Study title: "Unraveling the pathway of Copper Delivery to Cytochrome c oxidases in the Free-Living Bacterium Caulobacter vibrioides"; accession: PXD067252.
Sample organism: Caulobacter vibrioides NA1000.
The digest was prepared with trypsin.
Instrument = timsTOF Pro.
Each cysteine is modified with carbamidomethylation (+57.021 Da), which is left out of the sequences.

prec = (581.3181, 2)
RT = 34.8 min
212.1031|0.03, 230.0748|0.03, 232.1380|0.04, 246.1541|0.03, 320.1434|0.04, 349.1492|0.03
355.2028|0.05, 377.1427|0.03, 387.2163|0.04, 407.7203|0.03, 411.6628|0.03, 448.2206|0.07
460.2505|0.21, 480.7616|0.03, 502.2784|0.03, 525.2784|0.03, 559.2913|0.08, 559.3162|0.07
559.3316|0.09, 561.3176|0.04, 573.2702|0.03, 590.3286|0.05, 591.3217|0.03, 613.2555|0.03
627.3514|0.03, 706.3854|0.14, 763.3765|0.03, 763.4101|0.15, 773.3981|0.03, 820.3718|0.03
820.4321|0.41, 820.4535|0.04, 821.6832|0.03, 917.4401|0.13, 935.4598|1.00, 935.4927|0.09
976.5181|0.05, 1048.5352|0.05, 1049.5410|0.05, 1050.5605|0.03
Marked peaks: {"y2 +GR": 232.14, "y4 +VE": 460.25, "y5 +V": 559.32, "y6 +F": 706.39, "y7 +G": 763.41, "y8 +G": 820.43, "y9 +D": 935.46, "y10 +I": 1048.54, "y9-H2O": 917.44, "int(DGG)": 230.07, "int(DGGF)": 377.14, "y10 iso1": 1049.54}
Candidate: LIDGGFVVEGR [99%]
Formula: C52H84N14O16
Calculated mass: 1160.6190 Da
Matched intensity: 67%
Bond coverage: 8 of 10
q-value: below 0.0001
Protein match: Translocation and assembly module TamB C-terminal domain-containing protein (CCNA_01676, A0A0H3C8I6)
Observed mass: 1160.622 Da
Order taken from the database: V8-E9, G10-R11